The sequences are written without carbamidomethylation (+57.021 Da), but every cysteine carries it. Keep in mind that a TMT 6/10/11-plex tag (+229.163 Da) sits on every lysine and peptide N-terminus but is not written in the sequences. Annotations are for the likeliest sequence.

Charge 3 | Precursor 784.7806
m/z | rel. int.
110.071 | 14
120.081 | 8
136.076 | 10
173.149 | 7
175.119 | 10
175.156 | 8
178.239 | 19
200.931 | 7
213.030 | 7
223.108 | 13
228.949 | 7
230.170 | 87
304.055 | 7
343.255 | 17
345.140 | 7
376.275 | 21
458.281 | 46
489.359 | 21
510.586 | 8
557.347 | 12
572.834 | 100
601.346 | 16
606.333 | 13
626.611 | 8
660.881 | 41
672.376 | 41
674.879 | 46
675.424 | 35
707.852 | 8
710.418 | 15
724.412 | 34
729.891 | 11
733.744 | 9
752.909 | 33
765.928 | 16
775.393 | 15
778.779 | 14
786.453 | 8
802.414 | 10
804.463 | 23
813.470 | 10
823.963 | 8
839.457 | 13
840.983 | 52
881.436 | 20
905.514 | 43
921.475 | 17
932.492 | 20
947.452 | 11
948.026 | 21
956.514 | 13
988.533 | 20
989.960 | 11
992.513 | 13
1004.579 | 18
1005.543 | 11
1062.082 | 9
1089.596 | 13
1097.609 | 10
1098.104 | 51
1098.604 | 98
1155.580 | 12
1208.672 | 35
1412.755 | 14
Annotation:
imm. F 120.08
whole tag 230.17
b1 343.26
y1 376.28
b2 458.28
y2 489.36
b3 557.35
b6++ 572.83
b7++ 601.35
b4 672.38
b8++ 674.88
y4 675.42
b9++ 724.41
b10-H2O++ 765.93
precursor-H2O+++ 778.78
y5-H2O 786.45
y5 804.46
b11++ 839.46
y11++ 840.98
y6 905.51
b13++ 932.49
y13++ 948.03
y7 1004.58
y14++ 1005.54
y9 1208.67
Candidate: IDVDKDGFVTEGELK - 0.99
Mods: only the fixed ones | Monoisotopic mass: 2351.3193 Da | Matched intensity: 55% | Bond coverage: 12 of 14 | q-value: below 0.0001 | Observed mass: 2351.320 Da

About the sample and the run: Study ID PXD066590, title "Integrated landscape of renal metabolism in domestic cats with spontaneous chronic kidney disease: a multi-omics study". Material from Felis catus was analysed. Conditions of this sample: material: kidney medulla. Digestion enzyme: trypsin. Acquired on Orbitrap Fusion Lumos.